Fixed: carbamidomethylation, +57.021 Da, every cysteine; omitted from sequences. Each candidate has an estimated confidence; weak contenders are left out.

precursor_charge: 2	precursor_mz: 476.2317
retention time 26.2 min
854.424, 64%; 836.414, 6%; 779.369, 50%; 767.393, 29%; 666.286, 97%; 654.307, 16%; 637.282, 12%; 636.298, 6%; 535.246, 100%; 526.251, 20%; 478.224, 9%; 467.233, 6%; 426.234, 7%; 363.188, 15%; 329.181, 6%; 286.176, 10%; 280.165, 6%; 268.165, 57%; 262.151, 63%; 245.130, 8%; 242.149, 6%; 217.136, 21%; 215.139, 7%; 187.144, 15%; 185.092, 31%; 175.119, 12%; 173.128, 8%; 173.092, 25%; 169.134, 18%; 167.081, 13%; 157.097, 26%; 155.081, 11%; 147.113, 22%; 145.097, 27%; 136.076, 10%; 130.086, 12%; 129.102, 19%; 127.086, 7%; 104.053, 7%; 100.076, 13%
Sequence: ATLMGTDSR
Posterior probability: 99%
Not ruled out: none in contention
Modified residues: none; Matched intensity: 58%; Bonds covered: 6 of 8; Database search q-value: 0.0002
Labelled peaks: 535.25 is y5; 666.29 is y6; 262.15 is y2; 268.17 is b3-H2O; 779.37 is y7; 145.10 is a2; 173.09 is b2; 217.14 is int LM-CO; 187.14 is int TL-CO; 175.12 is y1; 155.08 is b2-H2O; 286.18 is b3; 478.22 is y4; 245.13 is int LM; 215.14 is int TL; 104.05 is M immonium
Probably co-isolated: PSIQYSEK/2 at m/z 476.24, with 147.11 is y1; 185.09 is b2; 363.19 is y3; 426.23 is b4; 526.25 is y4; 654.31 is y5; 767.39 is y6; 854.42 is y7

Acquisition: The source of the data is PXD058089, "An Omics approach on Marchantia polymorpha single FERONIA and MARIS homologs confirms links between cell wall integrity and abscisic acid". The sample analysed here came from Marchantia polymorpha. Protease used: trypsin. Instrument: Q Exactive Plus, HCD.